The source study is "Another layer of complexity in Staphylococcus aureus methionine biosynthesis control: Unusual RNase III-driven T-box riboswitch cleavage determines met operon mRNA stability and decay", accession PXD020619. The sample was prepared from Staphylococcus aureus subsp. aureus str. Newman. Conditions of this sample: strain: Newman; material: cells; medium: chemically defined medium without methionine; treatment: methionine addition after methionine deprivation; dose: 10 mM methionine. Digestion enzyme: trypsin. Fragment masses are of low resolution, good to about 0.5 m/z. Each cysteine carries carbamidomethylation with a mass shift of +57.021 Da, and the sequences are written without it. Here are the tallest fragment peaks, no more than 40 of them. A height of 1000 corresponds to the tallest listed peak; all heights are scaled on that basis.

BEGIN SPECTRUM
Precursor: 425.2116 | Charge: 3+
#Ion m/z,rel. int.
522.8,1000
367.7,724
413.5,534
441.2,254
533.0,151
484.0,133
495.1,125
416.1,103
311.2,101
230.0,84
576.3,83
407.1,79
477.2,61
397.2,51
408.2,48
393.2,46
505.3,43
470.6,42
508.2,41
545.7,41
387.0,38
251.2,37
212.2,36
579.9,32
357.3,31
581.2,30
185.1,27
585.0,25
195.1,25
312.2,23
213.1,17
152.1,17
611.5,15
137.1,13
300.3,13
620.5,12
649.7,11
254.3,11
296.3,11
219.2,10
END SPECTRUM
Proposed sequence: DNYFIHAIDR(+10.01)
Conf.: almost certain, 99%
Mods: a heavy SILAC label on R10 | Calculated mass: 1272.6127 Da | Bond coverage: 8 of 9 | From protein: Uncharacterized protein (NWMN_1224, A0A0H3KCI8) | Observed mass: 1272.613 Da
Annotated peaks:
- y1, 185.1
- b2, 230.0
- y5^2, 311.2
- y6^2, 367.7
- b3, 393.2
- y3, 413.5
- y7^2, 441.2
- y4, 484.0
- y8^2, 522.8
- y9^2, 579.9